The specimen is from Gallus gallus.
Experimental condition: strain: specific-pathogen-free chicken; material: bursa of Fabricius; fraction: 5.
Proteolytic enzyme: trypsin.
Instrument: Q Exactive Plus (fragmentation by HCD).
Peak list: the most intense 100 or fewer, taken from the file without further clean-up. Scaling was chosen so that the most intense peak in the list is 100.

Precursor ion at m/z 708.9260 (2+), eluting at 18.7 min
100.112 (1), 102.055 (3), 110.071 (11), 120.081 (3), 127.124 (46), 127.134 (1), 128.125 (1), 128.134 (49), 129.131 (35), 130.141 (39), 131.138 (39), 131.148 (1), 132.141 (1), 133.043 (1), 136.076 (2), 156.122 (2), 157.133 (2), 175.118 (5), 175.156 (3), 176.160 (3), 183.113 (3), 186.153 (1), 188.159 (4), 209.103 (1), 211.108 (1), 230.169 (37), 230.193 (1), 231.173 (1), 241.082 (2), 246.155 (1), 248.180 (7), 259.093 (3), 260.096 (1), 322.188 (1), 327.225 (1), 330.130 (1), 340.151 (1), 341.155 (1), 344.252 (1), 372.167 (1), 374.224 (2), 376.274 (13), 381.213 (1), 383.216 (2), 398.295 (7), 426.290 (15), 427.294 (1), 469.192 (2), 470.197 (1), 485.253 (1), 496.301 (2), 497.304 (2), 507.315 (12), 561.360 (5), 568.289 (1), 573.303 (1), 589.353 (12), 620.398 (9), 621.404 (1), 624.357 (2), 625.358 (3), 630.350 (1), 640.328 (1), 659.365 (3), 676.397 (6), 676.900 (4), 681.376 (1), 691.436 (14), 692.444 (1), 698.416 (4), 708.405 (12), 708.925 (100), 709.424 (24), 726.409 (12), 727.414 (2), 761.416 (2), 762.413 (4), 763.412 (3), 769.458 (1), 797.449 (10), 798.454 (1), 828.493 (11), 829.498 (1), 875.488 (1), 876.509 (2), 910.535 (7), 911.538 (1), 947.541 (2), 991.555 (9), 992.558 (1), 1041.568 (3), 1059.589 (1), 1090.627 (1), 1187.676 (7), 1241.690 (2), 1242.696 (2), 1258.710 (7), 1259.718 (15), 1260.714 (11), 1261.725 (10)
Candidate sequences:
  (tmt)-PVYHAIMK(tmt) (99%)
Formula: C61[13C]8H111N13[15N]2O14S; Protein match: Activating signal cointegrator 1 complex subunit 3 (SNRNP200, A0A8V0Z655); Location: 1545-1552; Taxon: Gallus gallus; Residues whose order the peaks leave open: none
Interpreted peaks: y1 at 376.274, y2 at 507.315, y3 at 620.398, y4 at 691.436, y5 at 828.493, y6 at 991.555, y7 at 1090.627, b1 at 327.225, b2 at 426.290, b3 at 589.353, b4 at 726.409, b5 at 797.449, b6 at 910.535, b7 at 1041.568, a2 at 398.295, a3 at 561.360, a4 at 698.416, a5 at 769.458, parent++ at 708.925, int(HA) at 209.103, int(HAI) at 322.188, int(YHA) at 372.167, int(YHAI) at 485.253, immonium H at 110.071, immonium Y at 136.076, whole tag at 230.169, tag reporter at 127.124, tag reporter at 127.134, tag reporter at 128.125, tag reporter at 128.134, tag reporter at 129.131, tag reporter at 130.141, tag reporter at 131.138, tag reporter at 131.148, tag reporter isotope at 132.141, whole tag isotope at 231.173, b2 isotope at 427.294, y3 isotope at 621.404, y4 isotope at 692.444, parent++ isotope at 709.424, b4 isotope at 727.414, b5 isotope at 798.454, y5 isotope at 829.498, b6 isotope at 911.538, y6 isotope at 992.558